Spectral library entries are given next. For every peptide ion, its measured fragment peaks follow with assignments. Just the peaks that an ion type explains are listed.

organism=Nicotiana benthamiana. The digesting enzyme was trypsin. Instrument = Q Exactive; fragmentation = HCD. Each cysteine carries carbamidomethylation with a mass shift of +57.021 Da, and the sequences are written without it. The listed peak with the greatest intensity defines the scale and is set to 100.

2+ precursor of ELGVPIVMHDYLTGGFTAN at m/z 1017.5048
173.092 18 int TA
185.165 23 int IV-CO
187.070 12 y2-NH3
204.100 17 y2
213.159 15 int IV
215.139 26 a2
225.123 50 b2-H2O
243.133 25 b2
254.149 30 int GVP
282.145 18 b3-H2O
300.154 100 b3
305.145 16 y3
371.228 46 a4
381.214 12 b4-H2O
399.222 24 b4
693.338 17 int PIVMHD
1195.546 13 y11
1254.622 13 b11
1367.701 25 b12
1468.743 12 b13
1582.781 15 b15
1618.750 29 y15-NH3
1635.781 68 y15
1729.837 12 b16
Confidence in the match: 0.99